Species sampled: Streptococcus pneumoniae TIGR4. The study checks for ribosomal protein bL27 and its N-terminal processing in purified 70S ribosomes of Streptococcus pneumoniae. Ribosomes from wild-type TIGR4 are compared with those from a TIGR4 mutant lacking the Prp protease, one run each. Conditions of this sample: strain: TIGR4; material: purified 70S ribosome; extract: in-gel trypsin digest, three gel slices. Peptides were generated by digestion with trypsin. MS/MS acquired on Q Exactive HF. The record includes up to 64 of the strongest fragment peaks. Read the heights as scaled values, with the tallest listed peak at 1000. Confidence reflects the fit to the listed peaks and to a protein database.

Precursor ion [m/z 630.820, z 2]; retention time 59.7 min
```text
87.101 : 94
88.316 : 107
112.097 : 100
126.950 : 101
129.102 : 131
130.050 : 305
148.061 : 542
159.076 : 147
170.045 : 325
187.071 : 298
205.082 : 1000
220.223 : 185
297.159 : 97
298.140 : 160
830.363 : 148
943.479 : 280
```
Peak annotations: 148.061 [y1], 205.082 [y2], 943.479 [b8], 130.050 [y1-H2O], 187.071 [y2-H2O]
Rank 1: KEEQLDSLIGE (0.90)
Explained intensity: 60% | Backbone bonds with an ion: 3 of 10 | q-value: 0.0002 | Protein match: Uncharacterized protein (SP_2102, A0A0H2US49) | Position in protein: 93-103 | Protein's organism: Streptococcus pneumoniae | Measured neutral mass: 1259.625 Da